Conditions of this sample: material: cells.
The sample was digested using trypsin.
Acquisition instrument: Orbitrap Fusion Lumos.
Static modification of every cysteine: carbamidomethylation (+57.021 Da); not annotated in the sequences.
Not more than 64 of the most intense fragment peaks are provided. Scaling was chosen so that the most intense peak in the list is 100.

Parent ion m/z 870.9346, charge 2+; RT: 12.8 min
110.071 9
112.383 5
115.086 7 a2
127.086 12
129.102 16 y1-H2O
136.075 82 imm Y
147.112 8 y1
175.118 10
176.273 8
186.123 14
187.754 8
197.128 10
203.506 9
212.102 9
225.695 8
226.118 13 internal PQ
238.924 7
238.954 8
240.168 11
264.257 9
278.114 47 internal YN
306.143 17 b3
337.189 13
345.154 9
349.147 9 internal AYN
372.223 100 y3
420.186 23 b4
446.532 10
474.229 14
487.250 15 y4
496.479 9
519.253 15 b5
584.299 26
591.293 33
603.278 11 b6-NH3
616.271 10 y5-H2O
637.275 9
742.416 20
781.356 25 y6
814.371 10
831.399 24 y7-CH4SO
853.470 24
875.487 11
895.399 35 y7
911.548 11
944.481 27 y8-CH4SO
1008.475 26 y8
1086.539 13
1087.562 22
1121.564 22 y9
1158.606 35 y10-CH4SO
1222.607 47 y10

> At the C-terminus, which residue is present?
That is lysine (K).

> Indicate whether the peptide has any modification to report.
Yes, the peptide has oxidation on M11.

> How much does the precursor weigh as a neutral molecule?
A neutral mass of 1739.855 Da follows from (m/z − 1.00728) × 2.

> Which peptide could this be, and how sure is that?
{"AAYNVTLLNFM(+15.99)DPQK": "99%"}

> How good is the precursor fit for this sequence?
The error is -0.4 ppm, given a calculated m/z of 870.9349.